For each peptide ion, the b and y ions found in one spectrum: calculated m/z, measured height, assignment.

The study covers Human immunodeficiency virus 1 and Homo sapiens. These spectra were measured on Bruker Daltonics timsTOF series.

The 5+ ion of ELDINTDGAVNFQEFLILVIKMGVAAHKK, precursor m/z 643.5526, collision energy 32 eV
358.161|51 [b3]
485.287|90 [y9^2]
541.829|69 [y10^2]
591.363|74 [y11^2]
647.905|100 [y12^2]
686.336|85 [b6]
704.447|100 [y13^2]
710.431|37 [y7]
760.989|71 [y14^2]
834.523|71 [y15^2]
841.471|67 [y8]
899.045|53 [y16^2]
963.074|47 [y17^2]
969.566|51 [y9]
1028.490|45 [b10]
1036.608|58 [y18^2]
1093.630|52 [y19^2]

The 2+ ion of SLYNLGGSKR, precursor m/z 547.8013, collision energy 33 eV
303.214|12 [y2]
364.187|12 [b3]
390.246|10 [y3]
447.267|15 [y4]
478.230|16 [b4]
504.289|100 [y5]
591.314|21 [b5]
617.373|60 [y6]
648.335|11 [b6]
705.357|14 [b7]
731.416|77 [y7]
792.389|16 [b8]
894.479|70 [y8]

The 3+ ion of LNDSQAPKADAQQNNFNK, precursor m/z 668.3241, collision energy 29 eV
343.161|48 [b3]
522.267|56 [y4]
556.273|52 [b11^2]
558.252|51 [b5]
620.302|100 [b12^2]
629.289|64 [b6]
636.310|56 [y5]
684.331|32 [b13^2]
687.842|74 [y12^2]
723.360|44 [y13^2]
726.342|39 [b7]
764.369|47 [y6]
787.390|35 [y14^2]
830.906|49 [y15^2]
888.419|66 [y16^2]
892.427|32 [y7]
925.474|66 [b9]
945.440|91 [y17^2]

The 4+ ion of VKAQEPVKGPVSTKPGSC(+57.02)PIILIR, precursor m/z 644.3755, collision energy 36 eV
228.171|21 [b2]
327.184|55 [b6^2]
362.758|27 [y6^2]
401.287|23 [y3]
427.266|23 [b4]
442.773|42 [y7^2]
514.371|63 [y4]
517.803|34 [b10^2]
556.309|33 [b5]
563.326|45 [y10^2]
627.374|30 [y11^2]
627.455|39 [y5]
677.897|35 [y12^2]
721.413|37 [y13^2]
724.508|47 [y6]
752.430|50 [b7]
770.948|100 [y14^2]
819.474|45 [y15^2]
845.978|43 [b17^2]
847.985|36 [y16^2]
884.539|36 [y7]
912.032|28 [y17^2]
925.993|31 [b18^2]
971.571|32 [y8]
1010.093|39 [y19^2]
1028.592|29 [y9]
1074.614|27 [y20^2]
1125.645|41 [y10]
1321.747|28 [b13]

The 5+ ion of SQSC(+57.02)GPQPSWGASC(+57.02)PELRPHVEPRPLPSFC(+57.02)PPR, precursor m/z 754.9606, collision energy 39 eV
216.098|58 [b2]
265.131|78 [y4^2]
303.130|64 [b3]
382.181|67 [y6^2]
463.161|43 [b4]
520.182|69 [b5]
662.353|100 [y11^2]
676.324|40 [y5]
745.293|64 [b7]
776.409|49 [y13^2]
893.464|68 [y15^2]
929.378|69 [b9]
1070.545|32 [y9]

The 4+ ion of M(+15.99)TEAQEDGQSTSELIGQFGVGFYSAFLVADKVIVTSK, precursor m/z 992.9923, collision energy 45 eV
335.193|52 [y3]
434.261|35 [y4]
449.170|72 [b4]
480.790|40 [y9^2]
547.345|51 [y5]
577.229|55 [b5]
646.413|34 [y6]
695.919|50 [y13^2]
706.271|40 [b6]
739.435|33 [y14^2]
774.508|55 [y7]
820.967|64 [y15^2]
889.535|40 [y8]
894.501|65 [y16^2]
923.011|98 [y17^2]
960.572|70 [y9]
972.546|31 [y18^2]
1001.056|40 [y19^2]
1059.641|78 [y10]
1074.591|48 [y20^2]
1138.620|72 [y21^2]
1167.131|100 [y22^2]
1194.458|36 [b11]
1223.673|97 [y23^2]
1319.793|53 [y12]
1344.736|35 [y25^2]
1438.776|33 [y27^2]

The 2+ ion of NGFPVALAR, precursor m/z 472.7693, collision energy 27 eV
319.140|40 [b3]
359.240|65 [y3]
430.277|51 [y4]
529.346|38 [y5]
626.398|100 [y6]
773.467|51 [y7]

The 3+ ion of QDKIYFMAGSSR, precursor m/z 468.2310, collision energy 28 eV
239.124|28 [y5^2]
349.183|40 [y3]
372.188|23 [b3]
398.205|17 [b6^2]
406.204|16 [y4]
463.726|21 [b7^2]
477.242|100 [y5]
485.272|20 [b4]
516.253|14 [y9^2]
608.282|52 [y6]
648.335|20 [b5]
755.350|34 [y7]
795.404|10 [b6]
918.414|12 [y8]
926.444|15 [b7]
1031.498|13 [y9]

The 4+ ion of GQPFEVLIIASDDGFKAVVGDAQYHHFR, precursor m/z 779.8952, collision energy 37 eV
298.656|50 [y4^2]
322.187|26 [y2]
380.188|51 [y5^2]
444.217|46 [y6^2]
459.246|32 [y3]
479.736|96 [y7^2]
537.249|25 [y8^2]
559.251|28 [b5]
565.760|61 [y9^2]
596.305|47 [y4]
615.294|59 [y10^2]
658.320|32 [b6]
664.828|44 [y11^2]
700.347|39 [y12^2]
759.369|35 [y5]
771.404|32 [b7]
837.929|29 [y14^2]
866.439|69 [y15^2]
884.488|39 [b8]
887.427|56 [y6]
923.953|51 [y16^2]
958.464|31 [y7]
981.466|40 [y17^2]
1024.982|58 [y18^2]
1060.501|78 [y19^2]
1068.609|54 [b10]
1073.491|42 [y8]
1117.043|100 [y20^2]
1130.513|26 [y9]
1173.585|39 [y21^2]
1229.581|28 [y10]
1230.127|32 [y22^2]
1270.668|37 [b12]
1279.661|39 [y23^2]
1344.182|42 [y24^2]

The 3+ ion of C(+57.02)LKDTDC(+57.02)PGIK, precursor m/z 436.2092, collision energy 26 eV
260.197|46 [y2]
274.122|27 [b2]
287.655|30 [y5^2]
317.218|55 [y3]
345.168|26 [y6^2]
367.163|37 [b6^2]
414.271|39 [y4]
517.244|23 [b4]
517.253|27 [y9^2]
573.795|29 [y10^2]
574.302|36 [y5]
618.292|26 [b5]
689.329|31 [y6]
733.319|100 [b6]
790.376|26 [y7]
893.349|39 [b7]

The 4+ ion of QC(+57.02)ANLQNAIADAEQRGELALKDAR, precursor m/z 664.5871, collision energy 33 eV
246.156|75 [y2]
337.203|64 [y6^2]
360.134|53 [b3]
474.177|29 [b4]
587.261|38 [b5]
602.362|51 [y5]
628.857|43 [y11^2]
673.399|43 [y6]
715.319|38 [b6]
728.897|52 [y13^2]
786.410|45 [y14^2]
821.929|100 [y15^2]
878.471|69 [y16^2]
900.399|55 [b8]
913.990|36 [y17^2]
971.011|34 [y18^2]
972.547|51 [y9]
1148.604|33 [y21^2]

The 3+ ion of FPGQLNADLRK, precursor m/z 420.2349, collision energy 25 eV
208.653|57 [y3^2]
358.706|37 [y6^2]
415.248|38 [y7^2]
416.298|100 [y3]
430.208|56 [b4]
479.277|59 [y8^2]
507.788|60 [y9^2]
531.325|47 [y4]
543.293|36 [b5]
556.315|60 [y10^2]
602.362|23 [y5]
657.336|22 [b6]
716.405|42 [y6]
728.373|49 [b7]
829.489|23 [y7]
1014.569|28 [y9]

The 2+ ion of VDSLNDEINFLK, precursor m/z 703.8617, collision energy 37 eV
215.103|32 [b2]
302.135|38 [b3]
407.265|81 [y3]
521.308|59 [y4]
529.262|24 [b5]
634.392|48 [y5]
644.289|27 [b6]
763.435|22 [y6]
773.331|22 [b7]
878.462|20 [y7]
992.505|100 [y8]
1105.589|19 [y9]
1192.621|47 [y10]
1307.648|26 [y11]

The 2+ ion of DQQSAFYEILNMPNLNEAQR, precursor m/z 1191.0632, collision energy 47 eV
303.178|27 [y2]
372.151|52 [b3]
374.215|30 [y3]
459.183|27 [b4]
503.257|30 [y4]
530.221|26 [b5]
617.300|39 [y5]
677.289|56 [b6]
730.384|44 [y6]
840.352|62 [b7]
844.427|33 [y7]
941.480|100 [y8]
969.395|34 [b8]
1072.520|38 [y9]
1082.479|32 [b9]
1186.563|58 [y10]
1195.563|38 [b10]
1299.647|33 [y11]
1309.606|20 [b11]
1440.646|22 [b12]